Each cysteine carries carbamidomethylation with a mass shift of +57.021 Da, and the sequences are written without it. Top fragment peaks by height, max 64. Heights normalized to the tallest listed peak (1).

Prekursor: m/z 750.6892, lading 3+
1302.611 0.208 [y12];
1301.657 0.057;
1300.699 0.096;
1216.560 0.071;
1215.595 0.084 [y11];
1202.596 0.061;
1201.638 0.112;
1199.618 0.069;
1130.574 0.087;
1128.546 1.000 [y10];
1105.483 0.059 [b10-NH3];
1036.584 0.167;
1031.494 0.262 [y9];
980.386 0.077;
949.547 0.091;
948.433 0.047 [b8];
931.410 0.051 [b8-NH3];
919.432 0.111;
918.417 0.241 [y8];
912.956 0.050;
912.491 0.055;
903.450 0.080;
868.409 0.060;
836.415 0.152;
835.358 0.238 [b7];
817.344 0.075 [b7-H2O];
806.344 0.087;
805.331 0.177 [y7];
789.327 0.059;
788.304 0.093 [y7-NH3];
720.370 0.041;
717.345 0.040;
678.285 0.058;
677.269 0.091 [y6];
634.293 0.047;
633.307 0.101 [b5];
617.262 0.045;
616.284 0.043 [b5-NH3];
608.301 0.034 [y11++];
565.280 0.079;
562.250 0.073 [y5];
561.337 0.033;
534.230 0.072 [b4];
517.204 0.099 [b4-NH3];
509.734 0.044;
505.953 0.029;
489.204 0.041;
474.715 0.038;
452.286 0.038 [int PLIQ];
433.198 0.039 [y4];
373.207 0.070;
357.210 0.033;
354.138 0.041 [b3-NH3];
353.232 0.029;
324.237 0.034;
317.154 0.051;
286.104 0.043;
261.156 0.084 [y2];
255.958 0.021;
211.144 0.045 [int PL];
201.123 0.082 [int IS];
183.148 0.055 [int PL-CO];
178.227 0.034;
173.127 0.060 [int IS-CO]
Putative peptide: QQNYVSDISSPLIQDEGDNK
Assignment confidence: 99%
Competing matches: none
Monoisotopic mass: 2249.0448 Da | Precursor mass error: +0.4 ppm | Explained intensity: 60% | Cleavages seen: 13 of 19

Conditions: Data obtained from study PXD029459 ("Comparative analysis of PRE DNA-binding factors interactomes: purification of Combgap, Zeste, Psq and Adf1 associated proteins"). The sample was obtained from Drosophila melanogaster. The sample: strain: S2 cells; material: nuclear extract; extract: immunoprecipitation eluate. The protease here was trypsin. Measured on Orbitrap Fusion Lumos.